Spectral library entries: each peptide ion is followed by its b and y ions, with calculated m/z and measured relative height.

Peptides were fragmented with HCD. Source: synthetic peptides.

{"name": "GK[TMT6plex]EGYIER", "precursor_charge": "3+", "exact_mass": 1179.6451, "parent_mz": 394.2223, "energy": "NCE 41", "mass_to_charge": [175.119,208.147,272.668,301.179,304.162,415.287,417.246,544.329,580.309,601.351,637.330,764.414,766.373], "rel": [100,3,9,5,50,51,71,8,21,10,32,3,8], "annotation": ["y1","b2²⁺","b3²⁺","b4²⁺","y2","b2","y3","b3","y4","b4","y5","b5","y6"]}

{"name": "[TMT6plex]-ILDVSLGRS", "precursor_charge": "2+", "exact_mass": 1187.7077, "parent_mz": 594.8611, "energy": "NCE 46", "mass_to_charge": [106.050,262.151,319.172,343.254,432.257,456.338,519.289,542.340,571.365,618.357,670.434,733.384,757.466,846.468,870.550], "rel": [1,5,6,38,10,17,7,2,100,46,23,5,20,6,1], "annotation": ["y1","y2","y3","b1","y4","b2","y5","b8²⁺","b3","y6","b4","y7","b5","y8","b6"]}

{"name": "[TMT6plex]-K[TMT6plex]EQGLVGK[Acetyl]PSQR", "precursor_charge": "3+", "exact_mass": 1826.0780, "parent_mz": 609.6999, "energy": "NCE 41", "mass_to_charge": [175.119,244.135,294.218,303.178,358.739,390.210,422.768,451.279,487.262,507.821,557.355,585.866,587.428,670.919,714.389,716.471,813.458,844.529,901.551,926.542,983.563,1014.635,1111.622,1170.725,1240.664], "rel": [97,4,21,14,50,7,43,100,83,68,44,35,12,28,68,4,37,6,11,8,20,16,16,6,11], "annotation": ["y1","y4²⁺","b1²⁺","y2","b2²⁺","y3","b3²⁺","b4²⁺","y4","b5²⁺","b6²⁺","b7²⁺","b1","b8²⁺","y6","b2","y7","b3","b4","y8","y9","b5","y10","b7","y11"]}

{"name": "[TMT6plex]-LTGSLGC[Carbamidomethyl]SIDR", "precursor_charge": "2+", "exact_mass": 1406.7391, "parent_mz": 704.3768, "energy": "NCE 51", "mass_to_charge": [175.119,290.146,343.254,403.230,444.302,490.262,501.323,588.355,650.293,701.440,707.314,758.461,820.398,918.492,964.452], "rel": [100,8,30,4,13,4,24,53,1,9,3,12,1,2,1], "annotation": ["y1","y2","b1","y3","b2","y4","b3","b4","y5","b5","y6","b6","y7","b7","y9"]}

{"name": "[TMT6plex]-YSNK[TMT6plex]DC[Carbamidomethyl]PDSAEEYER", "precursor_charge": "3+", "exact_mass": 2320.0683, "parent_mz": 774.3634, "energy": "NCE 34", "mass_to_charge": [175.119,304.162,393.234,467.225,476.287,480.266,533.800,594.308,596.267,613.816,719.855,725.310,763.372,796.347,798.890,863.411,864.391,883.379,921.412,927.933,964.928,998.406,1009.464,1066.593,1073.986,1095.459,1255.490,1370.516], "rel": [80,8,24,31,8,12,78,11,27,24,48,7,19,10,12,23,4,100,5,15,7,11,3,6,10,32,49,10], "annotation": ["y1","y2","b1","y3","b4²⁺","b2","b5²⁺","b3","y4","b6²⁺","b8²⁺","y5","b9²⁺","y6","b10²⁺","b11²⁺","y12²⁺","y7","y13²⁺","b12²⁺","y14²⁺","y8","b13²⁺","b5","b14²⁺","y9","y10","y11"]}